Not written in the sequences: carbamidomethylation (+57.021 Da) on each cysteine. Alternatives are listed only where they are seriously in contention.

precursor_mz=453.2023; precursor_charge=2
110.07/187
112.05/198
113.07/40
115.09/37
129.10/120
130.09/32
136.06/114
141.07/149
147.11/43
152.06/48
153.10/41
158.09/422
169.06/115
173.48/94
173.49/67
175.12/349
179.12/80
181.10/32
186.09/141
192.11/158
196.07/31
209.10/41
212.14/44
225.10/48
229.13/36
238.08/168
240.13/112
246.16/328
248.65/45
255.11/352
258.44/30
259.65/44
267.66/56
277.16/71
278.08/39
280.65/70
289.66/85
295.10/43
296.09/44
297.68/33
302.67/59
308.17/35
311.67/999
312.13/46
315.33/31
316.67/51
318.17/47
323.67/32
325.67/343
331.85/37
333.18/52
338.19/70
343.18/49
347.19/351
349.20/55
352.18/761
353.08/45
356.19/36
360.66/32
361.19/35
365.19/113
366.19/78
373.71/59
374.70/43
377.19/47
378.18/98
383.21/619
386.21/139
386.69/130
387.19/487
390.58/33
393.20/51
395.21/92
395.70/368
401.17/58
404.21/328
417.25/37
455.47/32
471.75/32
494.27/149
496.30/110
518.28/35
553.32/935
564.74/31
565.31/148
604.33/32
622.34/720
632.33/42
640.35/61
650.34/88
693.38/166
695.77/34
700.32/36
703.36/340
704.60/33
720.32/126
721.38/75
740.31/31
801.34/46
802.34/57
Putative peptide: NAS[Phospho]GLHAR
Confidence: confident
Next best: none close
Mods: phosphorylation on S3 | Molecular formula: C33H57N14O14P | Calculated monoisotopic mass: 904.3916 Da | Precursor error: -1.7 ppm | Share of listed intensity explained: 49% | Bond coverage: 6 of 7 | Neutral mass: 904.390 Da | Residues whose order the peaks leave open: N1-A2
Labelled peaks: 110.07 imm H, 158.09 a2, 169.06 b2-NH3, 175.12 y1, 186.09 b2, 209.10 int(HA), 229.13 y2-NH3, 246.16 y2, 248.65 y4++, 255.11 b3-H3PO4, 277.16 y5++, 308.17 int(GLH), 311.67 y6-H3PO4++, 312.13 b4-H3PO4, 347.19 y7-H3PO4++, 353.08 b3, 360.66 y6++, 366.19 y3-NH3, 383.21 y3, 404.21 prec-H3PO4++, 496.30 y4, 553.32 y5, 622.34 y6-H3PO4, 693.38 y7-H3PO4, 720.32 y6

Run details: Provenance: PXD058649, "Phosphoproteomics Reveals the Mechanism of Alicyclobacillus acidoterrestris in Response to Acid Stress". Sampled organism(s): Alicyclobacillus acidoterrestris. The study asks how the juice-spoilage bacterium Alicyclobacillus acidoterrestris responds to acid stress at the level of protein phosphorylation. Log-phase cells were moved into medium at pH 2.0, 2.5, 3.0 or 4.0 (control) for 20 or 60 minutes and analysed by quantitative phosphoproteomics. Cells ground in liquid nitrogen, lysed in urea buffer, TCA precipitated, trypsin digested, reduced and alkylated; phosphopeptides enriched; LC-MS/MS on Q Exactive HF. Experimental condition: material: cells; medium: AAM medium. Digestion was done with trypsin. For these measurements the instrument was Q Exactive HF and fragmentation was done by HCD.